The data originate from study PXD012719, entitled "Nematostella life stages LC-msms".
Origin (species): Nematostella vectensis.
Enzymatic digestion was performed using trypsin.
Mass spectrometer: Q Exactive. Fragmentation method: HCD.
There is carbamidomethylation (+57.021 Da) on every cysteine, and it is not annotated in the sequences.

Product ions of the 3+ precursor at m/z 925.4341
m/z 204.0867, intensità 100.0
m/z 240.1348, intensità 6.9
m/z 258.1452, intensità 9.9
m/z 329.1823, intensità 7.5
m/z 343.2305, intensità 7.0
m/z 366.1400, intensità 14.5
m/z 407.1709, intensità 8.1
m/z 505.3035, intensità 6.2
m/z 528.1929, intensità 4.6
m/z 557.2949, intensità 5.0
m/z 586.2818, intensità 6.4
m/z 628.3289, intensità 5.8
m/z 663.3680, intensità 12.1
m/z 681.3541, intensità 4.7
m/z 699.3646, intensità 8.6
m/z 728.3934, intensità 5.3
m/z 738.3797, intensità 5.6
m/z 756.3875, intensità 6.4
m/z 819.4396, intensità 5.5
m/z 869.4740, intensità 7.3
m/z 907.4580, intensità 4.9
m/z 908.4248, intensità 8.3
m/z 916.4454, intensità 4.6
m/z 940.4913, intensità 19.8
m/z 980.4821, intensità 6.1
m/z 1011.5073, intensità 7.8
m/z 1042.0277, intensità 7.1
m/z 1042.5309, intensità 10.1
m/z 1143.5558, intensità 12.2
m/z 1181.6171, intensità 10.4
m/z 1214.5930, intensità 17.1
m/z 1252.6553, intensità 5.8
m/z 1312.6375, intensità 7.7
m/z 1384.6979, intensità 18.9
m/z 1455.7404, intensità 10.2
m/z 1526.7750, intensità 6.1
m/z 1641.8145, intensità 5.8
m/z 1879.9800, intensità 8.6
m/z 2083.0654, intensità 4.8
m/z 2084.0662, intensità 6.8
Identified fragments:
- 204.0867: oxonium HexNAc
- 240.1348: b3-H2O
- 258.1452: b3
- 329.1823: int SGLA
- 343.2305: y3-H2O
- 366.1400: oxonium HexHexNAc
- 505.3035: y5
- 528.1929: oxonium Hex2HexNAc
- 557.2949: b6
- 628.3289: b7
- 663.3680: y7
- 681.3541: b8-H2O
- 699.3646: b8
- 728.3934: a9
- 738.3797: b9-H2O
- 756.3875: b9
- 869.4740: b10
- 1011.5073: y10
- 1042.0277: Y1++
- 1042.5309: Y1++ isotope
- 1143.5558: Y2++
- 1181.6171: y12
- 1252.6553: y13
- 1879.9800: Y0
- 2083.0654: Y1
- 2084.0662: Y1 isotope
Possible peptides:
* LSGLADAAGLAYN[Glycan:HexNAc2Hex3]GTSGTLK via the M+2 peak	very likely
Modifications: an N-glycan of composition HexNAc2Hex3 on N13
Formula: C115H190N24O54
Calculated mass: 2771.2859 Da
Protein: Dipeptidyl peptidase 2 (NEMVEDRAFT_v1g84126, A7RK54)
Taxon: Nematostella vectensis
Observed mass: 2773.280 Da (M+2 peak)